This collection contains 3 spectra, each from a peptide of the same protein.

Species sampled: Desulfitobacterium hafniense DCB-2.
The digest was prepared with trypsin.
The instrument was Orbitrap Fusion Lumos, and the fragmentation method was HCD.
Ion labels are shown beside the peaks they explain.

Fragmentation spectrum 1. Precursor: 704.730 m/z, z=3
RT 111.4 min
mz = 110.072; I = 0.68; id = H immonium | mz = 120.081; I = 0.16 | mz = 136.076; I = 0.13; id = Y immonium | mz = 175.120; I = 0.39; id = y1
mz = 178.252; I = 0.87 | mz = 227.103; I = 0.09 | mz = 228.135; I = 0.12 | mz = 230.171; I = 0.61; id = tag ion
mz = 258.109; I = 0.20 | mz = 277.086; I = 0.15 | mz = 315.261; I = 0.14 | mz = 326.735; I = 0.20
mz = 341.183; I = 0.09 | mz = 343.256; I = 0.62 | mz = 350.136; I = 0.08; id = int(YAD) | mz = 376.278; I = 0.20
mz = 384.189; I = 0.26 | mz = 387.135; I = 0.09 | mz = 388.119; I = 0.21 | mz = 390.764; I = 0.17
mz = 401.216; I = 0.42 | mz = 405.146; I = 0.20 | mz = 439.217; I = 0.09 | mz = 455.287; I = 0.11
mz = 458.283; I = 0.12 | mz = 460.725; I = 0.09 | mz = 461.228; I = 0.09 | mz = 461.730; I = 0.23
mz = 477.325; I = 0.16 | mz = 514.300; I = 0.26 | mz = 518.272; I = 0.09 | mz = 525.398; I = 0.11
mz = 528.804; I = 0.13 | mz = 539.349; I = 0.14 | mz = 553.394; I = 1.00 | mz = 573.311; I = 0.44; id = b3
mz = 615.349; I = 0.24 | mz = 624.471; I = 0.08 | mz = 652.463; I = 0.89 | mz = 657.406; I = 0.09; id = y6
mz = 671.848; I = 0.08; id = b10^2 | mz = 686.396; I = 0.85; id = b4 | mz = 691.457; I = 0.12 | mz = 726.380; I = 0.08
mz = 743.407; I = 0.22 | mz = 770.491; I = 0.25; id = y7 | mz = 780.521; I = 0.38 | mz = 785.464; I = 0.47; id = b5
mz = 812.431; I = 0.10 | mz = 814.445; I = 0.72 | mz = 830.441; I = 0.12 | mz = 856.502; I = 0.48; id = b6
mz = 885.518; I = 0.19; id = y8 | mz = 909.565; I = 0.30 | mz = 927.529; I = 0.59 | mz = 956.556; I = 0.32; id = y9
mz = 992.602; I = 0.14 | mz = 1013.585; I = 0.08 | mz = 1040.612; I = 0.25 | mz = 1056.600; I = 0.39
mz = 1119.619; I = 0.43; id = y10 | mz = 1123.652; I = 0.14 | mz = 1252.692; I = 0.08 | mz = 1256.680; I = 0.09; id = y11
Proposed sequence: (tmt)-DVELVAHYADILQIGAR [0.99]

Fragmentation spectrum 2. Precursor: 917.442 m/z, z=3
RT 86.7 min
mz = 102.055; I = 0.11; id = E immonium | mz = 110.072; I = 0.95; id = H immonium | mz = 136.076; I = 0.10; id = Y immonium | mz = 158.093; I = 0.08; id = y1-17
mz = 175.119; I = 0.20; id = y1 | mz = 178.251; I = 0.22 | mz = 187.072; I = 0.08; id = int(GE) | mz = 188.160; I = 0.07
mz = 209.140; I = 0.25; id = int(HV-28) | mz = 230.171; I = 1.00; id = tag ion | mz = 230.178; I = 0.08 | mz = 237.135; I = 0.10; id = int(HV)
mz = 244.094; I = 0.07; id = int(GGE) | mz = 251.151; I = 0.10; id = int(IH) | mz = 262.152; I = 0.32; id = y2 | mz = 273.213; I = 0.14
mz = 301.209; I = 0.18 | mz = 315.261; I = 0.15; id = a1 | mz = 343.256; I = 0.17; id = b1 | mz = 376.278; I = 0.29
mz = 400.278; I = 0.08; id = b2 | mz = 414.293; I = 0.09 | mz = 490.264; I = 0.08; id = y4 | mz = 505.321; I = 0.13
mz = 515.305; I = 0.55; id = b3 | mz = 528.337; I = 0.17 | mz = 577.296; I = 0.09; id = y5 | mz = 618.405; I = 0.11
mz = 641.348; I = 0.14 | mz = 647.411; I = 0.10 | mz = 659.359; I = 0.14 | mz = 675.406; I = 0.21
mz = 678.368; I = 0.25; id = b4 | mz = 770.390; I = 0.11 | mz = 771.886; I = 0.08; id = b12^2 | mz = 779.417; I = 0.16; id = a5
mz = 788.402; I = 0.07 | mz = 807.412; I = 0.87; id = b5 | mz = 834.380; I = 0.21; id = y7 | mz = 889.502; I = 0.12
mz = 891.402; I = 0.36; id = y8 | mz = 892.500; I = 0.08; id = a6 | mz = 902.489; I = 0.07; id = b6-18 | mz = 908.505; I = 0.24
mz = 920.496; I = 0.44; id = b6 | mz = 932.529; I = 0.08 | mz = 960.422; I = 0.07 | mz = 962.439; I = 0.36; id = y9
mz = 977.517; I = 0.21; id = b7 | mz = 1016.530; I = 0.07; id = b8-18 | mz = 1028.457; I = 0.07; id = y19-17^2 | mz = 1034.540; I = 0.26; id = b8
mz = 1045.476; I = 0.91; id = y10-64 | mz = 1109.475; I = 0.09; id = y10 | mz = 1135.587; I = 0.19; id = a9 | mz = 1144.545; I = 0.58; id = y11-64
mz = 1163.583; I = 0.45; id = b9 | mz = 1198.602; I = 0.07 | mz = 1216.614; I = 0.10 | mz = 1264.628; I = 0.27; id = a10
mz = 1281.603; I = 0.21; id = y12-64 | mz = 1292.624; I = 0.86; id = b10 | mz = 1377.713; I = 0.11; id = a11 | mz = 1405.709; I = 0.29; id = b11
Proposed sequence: (tmt)-IGDYEIGGEEIHVM(ox)AGPC(cam)SVESR [0.99]

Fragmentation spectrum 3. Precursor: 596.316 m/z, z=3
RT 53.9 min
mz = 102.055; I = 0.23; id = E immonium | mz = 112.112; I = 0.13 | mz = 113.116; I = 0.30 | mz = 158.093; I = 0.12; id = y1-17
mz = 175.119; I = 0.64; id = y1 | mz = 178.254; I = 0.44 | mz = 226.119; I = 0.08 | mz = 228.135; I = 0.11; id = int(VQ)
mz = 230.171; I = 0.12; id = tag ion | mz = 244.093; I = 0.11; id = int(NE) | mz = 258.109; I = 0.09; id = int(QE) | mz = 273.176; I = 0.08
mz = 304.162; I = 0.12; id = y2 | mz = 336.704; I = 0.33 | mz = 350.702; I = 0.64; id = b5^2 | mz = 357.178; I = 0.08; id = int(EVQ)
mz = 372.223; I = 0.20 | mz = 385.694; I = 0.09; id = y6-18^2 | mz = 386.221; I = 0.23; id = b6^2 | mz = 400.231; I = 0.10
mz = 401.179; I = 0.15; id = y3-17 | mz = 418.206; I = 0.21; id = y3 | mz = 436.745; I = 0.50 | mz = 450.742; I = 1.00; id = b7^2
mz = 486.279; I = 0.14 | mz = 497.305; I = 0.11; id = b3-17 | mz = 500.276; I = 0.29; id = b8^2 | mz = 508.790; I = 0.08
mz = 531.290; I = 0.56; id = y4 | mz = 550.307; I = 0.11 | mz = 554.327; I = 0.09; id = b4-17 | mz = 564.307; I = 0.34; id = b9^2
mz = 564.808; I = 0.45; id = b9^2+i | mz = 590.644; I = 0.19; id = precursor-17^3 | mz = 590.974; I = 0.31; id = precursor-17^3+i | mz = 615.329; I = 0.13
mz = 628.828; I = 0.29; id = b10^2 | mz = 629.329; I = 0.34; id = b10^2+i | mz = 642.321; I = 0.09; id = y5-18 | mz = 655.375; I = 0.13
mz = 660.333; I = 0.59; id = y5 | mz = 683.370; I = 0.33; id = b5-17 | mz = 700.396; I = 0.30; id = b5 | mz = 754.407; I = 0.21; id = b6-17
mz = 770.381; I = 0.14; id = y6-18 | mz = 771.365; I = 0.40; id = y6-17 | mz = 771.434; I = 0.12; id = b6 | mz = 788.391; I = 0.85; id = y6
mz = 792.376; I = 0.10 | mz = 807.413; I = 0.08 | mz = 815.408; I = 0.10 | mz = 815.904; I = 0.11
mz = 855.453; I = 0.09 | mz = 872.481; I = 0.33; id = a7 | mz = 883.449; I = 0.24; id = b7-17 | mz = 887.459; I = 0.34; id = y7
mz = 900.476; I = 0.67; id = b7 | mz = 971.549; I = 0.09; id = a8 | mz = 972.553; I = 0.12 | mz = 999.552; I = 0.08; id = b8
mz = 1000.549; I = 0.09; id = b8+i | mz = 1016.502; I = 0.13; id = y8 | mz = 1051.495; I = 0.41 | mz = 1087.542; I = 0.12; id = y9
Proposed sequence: (tmt)-RGAGEAEVQEINER [0.99]

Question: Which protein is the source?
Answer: Phospho-2-dehydro-3-deoxyheptonate aldolase (Dhaf_3394, B8FPI0).

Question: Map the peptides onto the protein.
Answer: RGAGEAEVQEINER (7-20), IGDYEIGGEEIHVMAGPCSVESR (85-107), DVELVAHYADILQIGAR (170-186).

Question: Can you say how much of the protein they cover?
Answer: Coverage = 54/342 residues = 16%.